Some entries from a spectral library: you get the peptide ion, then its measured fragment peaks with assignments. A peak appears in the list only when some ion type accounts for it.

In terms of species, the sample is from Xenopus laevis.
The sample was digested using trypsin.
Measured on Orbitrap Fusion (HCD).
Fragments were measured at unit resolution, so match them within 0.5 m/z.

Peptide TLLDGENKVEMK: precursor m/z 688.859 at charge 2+
129.07 99 y(1)-H2O
147.06 117 y(1)
187.10 999 a(2)
215.06 536 b(2)
278.12 181 y(2)
328.18 54 b(3)
389.13 58 y(3)-H2O
407.12 54 y(3)
443.16 35 b(4)
467.75 102 y(8)²⁺
506.20 59 y(4)
525.16 66 y(9)²⁺
581.92 359 y(10)²⁺
748.33 63 y(6)
749.33 34 y(6) isotope
871.34 21 b(8)
877.36 27 y(7)
878.47 17 y(7) isotope
934.33 244 y(8)
935.35 149 y(8) isotope
970.35 49 b(9)
971.44 28 b(9) isotope
1031.38 30 y(9)-H2O
1032.37 33 y(9)-NH3
1049.34 346 y(9)
1050.37 229 y(9) isotope
1099.44 76 b(10)
1144.51 32 y(10)-H2O
1145.47 41 y(10)-NH3
1162.46 352 y(10)
1163.46 309 y(10) isotope
1230.50 22 b(11)
1231.59 16 b(11) isotope
Posterior probability: 0.99

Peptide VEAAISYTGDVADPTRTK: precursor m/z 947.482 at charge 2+
136.03 44 imm(Y)
201.12 158 a(2)
229.07 300 b(2)
272.02 123 a(3)
300.07 537 b(3)
343.11 155 a(4)
371.16 607 b(4)
372.13 123 b(4) isotope
456.24 113 a(5)
484.23 109 b(5)
553.20 34 b(6)-H2O
571.15 63 b(6)
585.29 60 y(5)-NH3
602.31 999 y(5)
603.21 442 y(5) isotope
717.26 126 y(6)
762.50 116 y(14)²⁺
788.32 134 y(7)
798.12 102 y(15)²⁺
833.54 149 y(16)²⁺
887.41 185 y(8)
888.49 118 y(8) isotope
898.05 54 y(17)²⁺
938.62 61 p-H2O²⁺
1002.46 53 y(9)
1059.43 311 y(10)
1060.44 224 y(10) isotope
1143.47 35 y(11)-NH3
1160.50 392 y(11)
1161.48 241 y(11) isotope
1306.55 38 y(12)-NH3
1323.61 277 y(12)
1324.58 224 y(12) isotope
1392.61 46 y(13)-H2O
1410.56 670 y(13)
1523.68 134 y(14)
1524.66 133 y(14) isotope
Posterior probability: 0.99

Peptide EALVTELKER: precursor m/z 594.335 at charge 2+
157.06 461 y(1)-H2O
173.06 174 a(2)
175.12 190 y(1)
183.04 96 b(2)-H2O
201.01 475 b(2)
296.02 127 b(3)-H2O
304.13 43 y(2)
314.06 329 b(3)
388.09 126 y(6)²⁺
432.19 143 y(3)
437.87 195 y(7)²⁺
494.21 172 y(8)²⁺
529.68 103 y(9)²⁺
545.26 199 y(4)
546.25 93 y(4) isotope
585.40 305 p-H2O²⁺
674.33 246 y(5)
675.35 97 y(5) isotope
758.34 97 y(6)-NH3
775.36 999 y(6)
776.31 540 y(6) isotope
857.44 44 y(7)-NH3
874.39 404 y(7)
987.48 217 y(8)
988.46 136 y(8) isotope
1013.51 36 b(9)
1014.33 22 b(9) isotope
Posterior probability: 0.99

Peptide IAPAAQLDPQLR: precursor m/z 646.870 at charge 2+
157.07 158 a(2) or y(1)-H2O
175.07 125 y(1)
282.19 60 b(3)
353.15 43 b(4)
513.24 999 y(4)
514.19 332 y(4) isotope
555.24 700 y(10)²⁺
590.48 147 y(11)²⁺
628.25 280 y(5)
629.31 92 y(5) isotope
741.29 330 y(6)
742.35 155 y(6) isotope
869.38 320 y(7)
870.32 174 y(7) isotope
940.39 466 y(8)
941.43 349 y(8) isotope
994.40 31 y(9)-NH3
1011.46 309 y(9)
1012.35 143 y(9) isotope
1108.57 165 y(10)
1109.52 144 y(10) isotope
1179.55 20 y(11)
Posterior probability: 0.99